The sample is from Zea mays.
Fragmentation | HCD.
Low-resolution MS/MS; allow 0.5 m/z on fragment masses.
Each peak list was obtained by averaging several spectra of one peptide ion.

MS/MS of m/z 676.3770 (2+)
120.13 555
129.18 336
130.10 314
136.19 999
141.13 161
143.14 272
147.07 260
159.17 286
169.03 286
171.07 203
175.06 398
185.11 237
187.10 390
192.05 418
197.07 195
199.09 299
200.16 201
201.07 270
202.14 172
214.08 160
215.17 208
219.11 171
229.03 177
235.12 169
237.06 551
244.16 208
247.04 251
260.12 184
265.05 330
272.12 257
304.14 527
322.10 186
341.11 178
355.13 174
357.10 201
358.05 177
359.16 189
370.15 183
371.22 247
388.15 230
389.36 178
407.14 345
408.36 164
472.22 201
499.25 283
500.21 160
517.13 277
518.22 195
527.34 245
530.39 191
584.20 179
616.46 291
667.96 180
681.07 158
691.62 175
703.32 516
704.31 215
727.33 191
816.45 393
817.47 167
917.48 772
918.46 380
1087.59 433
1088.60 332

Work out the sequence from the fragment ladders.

For precursor m/z 676.3770 and charge 2+: neutral mass 1350.739 Da.

Starting from water plus a proton (19.018), the y series reads from the C-terminus:
y1 147.07: +128.05 = K/Q
y2 260.12: +113.05 = L/I
y3 388.15: +128.03 = K/Q
y4 517.13: +128.98 = E
y5 616.46: +99.33 = V
y6 703.32: +86.86 = S
y7 816.45: +113.13 = L/I
y8 917.48: +101.03 = T
y10 1087.59: +170.11 = possibly A + V, or G + L/I
End of the y ladder to MH+: 264.16 = possibly T + Y

b ions in order from the N-terminus, measured from a proton (1.007):
b2 265.05: +264.04 = possibly T + Y
b3 322.10: +57.05 = G

Given the precursor mass, the b ion at 322.10 and the y ion at 917.48 break bonds that are 113.17 apart: L/I

What the steps support is [gap 264.04]GLTLSVE(K/Q)L(K/Q); they leave the rest open. L = Leu or Ile.

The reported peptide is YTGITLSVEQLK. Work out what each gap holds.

264.04: YT, 264.111 by calculation
The peptide's calculated mass is 1350.739 Da.

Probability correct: 99%
Peaks accounted for:
147.07 → y1
237.06 → a2
247.04 → b2-H2O
260.12 → y2
265.05 → b2
304.14 → b3-H2O
322.10 → b3
370.15 → y3-H2O
371.22 → y3-NH3
388.15 → y3
407.14 → a4
499.25 → y4-H2O
517.13 → y4
616.46 → y5
703.32 → y6
704.31 → y6 iso1
816.45 → y7
817.47 → y7 iso1
917.48 → y8
918.46 → y8 iso1
1087.59 → y10
1088.60 → y10 iso1